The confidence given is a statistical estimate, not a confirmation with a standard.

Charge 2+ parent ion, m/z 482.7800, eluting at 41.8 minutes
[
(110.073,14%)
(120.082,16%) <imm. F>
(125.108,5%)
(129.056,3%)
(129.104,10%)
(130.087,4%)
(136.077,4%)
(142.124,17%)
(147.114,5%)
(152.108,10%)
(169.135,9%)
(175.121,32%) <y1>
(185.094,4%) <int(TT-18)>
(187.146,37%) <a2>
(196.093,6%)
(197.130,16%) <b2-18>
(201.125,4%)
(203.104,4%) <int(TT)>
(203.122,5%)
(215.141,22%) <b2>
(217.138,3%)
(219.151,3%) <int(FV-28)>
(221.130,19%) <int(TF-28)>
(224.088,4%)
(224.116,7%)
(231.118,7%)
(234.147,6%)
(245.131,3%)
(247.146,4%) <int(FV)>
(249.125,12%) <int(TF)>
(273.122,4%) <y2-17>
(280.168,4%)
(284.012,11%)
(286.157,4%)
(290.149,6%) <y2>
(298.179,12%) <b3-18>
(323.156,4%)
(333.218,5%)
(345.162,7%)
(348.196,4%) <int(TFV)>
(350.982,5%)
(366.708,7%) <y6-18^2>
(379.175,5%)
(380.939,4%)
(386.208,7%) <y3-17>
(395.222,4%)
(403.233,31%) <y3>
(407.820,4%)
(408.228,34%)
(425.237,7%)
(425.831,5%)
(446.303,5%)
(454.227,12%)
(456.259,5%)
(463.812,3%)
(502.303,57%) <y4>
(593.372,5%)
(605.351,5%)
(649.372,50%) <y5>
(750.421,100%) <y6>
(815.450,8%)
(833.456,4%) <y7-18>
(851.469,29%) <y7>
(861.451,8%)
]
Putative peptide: LTTFVLDR
ID confidence: secure, 99%
Mods: none
Error: +6.7 ppm
Bond coverage: 7 of 7
Protein match: Epidermal growth factor receptor kinase substrate 8 (EPS8, Q12929)
Residues: 70-77
Order not fixed by the main ion series: none

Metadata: Sample origin: Homo sapiens. Fragmentation was done with HCD.